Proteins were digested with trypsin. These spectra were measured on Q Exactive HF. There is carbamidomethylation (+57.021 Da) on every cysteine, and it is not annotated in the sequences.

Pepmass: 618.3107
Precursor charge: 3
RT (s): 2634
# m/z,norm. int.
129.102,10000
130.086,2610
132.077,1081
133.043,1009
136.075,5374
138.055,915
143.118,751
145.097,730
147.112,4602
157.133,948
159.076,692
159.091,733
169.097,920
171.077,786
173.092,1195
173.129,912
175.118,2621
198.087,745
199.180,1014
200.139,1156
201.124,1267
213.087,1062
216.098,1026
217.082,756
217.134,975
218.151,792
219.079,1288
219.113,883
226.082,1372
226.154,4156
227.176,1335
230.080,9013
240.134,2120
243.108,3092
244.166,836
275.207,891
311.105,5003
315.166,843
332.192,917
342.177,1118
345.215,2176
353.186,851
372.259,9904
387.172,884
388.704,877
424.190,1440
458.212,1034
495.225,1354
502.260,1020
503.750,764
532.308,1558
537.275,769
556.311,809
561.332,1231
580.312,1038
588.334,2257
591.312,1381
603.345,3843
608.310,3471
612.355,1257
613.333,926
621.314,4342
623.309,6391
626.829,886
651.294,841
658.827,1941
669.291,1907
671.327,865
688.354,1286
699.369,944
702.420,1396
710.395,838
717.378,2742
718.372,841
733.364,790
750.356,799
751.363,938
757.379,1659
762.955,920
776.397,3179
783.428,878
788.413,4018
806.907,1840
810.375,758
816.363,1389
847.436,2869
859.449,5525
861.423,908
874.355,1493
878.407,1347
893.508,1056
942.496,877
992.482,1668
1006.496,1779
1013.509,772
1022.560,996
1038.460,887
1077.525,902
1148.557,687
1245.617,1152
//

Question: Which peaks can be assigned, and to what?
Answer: 147.11 -> y1 +K, 275.21 -> y2 +K, 372.26 -> y3 +P, 588.33 -> y5 +TD, 717.38 -> y6 +E, 788.41 -> y7 +A, 859.45 -> y8 +A, 503.75 -> y9(2+) +M(ox), 1077.53 -> y10 +A, 1148.56 -> y11 +A, 1245.62 -> y12 +P, 623.31 -> y12(2+), 658.83 -> y13(2+) +A, 311.11 -> b2 +YM(ox), 424.19 -> b3 +I, 537.28 -> b4 +L, 608.31 -> b5 +A, 776.40 -> b7 +PA, 847.44 -> b8 +A, 129.10 -> y1-H2O, 130.09 -> y1-NH3, 699.37 -> y6-H2O, 591.31 -> y12-CH4SO(2+), 626.83 -> y13-CH4SO(2+), 580.31 -> a5, 240.13 -> internal-APA, 387.17 -> internal-PAAM(ox), 136.08 -> Imm-Y

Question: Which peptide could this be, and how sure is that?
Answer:
#1 YM(ox)ILAPAAM(ox)AAETDPKK	firm, 99%

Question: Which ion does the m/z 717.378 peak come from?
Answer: The peak at m/z 717.378 is y6: the last 6 residues (ETDPKK), charge 1+.

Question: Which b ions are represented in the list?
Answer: b2, b3, b4, b5, b7 and b8.

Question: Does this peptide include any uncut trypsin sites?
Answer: 1: after K16.

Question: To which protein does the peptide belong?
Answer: Myosin heavy chain, muscle (A0A7M7PY20), residues 782 to 798; it is shared, with other genes numbering 5.